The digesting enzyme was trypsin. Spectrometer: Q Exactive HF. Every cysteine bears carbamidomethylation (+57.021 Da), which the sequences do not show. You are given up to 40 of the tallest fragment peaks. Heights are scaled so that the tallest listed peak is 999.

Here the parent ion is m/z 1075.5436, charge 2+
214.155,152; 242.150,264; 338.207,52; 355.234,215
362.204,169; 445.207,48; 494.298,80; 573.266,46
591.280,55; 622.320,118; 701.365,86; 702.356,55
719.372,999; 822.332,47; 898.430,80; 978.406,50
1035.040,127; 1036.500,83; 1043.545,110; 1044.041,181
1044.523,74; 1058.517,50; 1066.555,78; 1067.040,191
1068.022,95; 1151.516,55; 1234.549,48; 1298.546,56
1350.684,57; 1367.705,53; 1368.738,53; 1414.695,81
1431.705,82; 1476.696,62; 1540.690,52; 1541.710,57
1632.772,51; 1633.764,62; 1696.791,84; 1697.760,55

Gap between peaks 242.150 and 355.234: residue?
The spacing of 113.084 matches leucine or isoleucine (L/I), whose residue mass is 113.084.

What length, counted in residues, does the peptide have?
A total of 19 residues.

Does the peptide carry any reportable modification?
Yes, as follows: oxidation on M9.

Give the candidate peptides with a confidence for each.
1. QLIVGVNKM(+15.99)DSTEPPYSQK: 0.99

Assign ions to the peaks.
mz,ion
719.372,y6
242.150,b2
355.234,b3
1067.040,precursor-NH3++
1044.041,precursor-CH4SO++ 13C
362.204,y3
214.155,a2
622.320,y5
1043.545,precursor-CH4SO++
701.365,y6-H2O
1696.791,y15
1036.500,y9
1431.705,b13
1414.695,b13-NH3
898.430,y16++
494.298,b5-NH3
1066.555,precursor-H2O++
1476.696,y13-CH4SO
1298.546,y11
1151.516,y10
702.356,y6-NH3
1540.690,y13
338.207,b3-NH3
445.207,PPYS internal
573.266,PPYSQ internal

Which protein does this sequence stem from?
Elongation factor 1-alpha 1 (EEF1A1, P68104), residues 147 to 165; it is shared, with other genes numbering 1.

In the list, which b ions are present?
b2, b3 and b13.

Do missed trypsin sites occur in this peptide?
Missed cleavage count: 1; located after K8.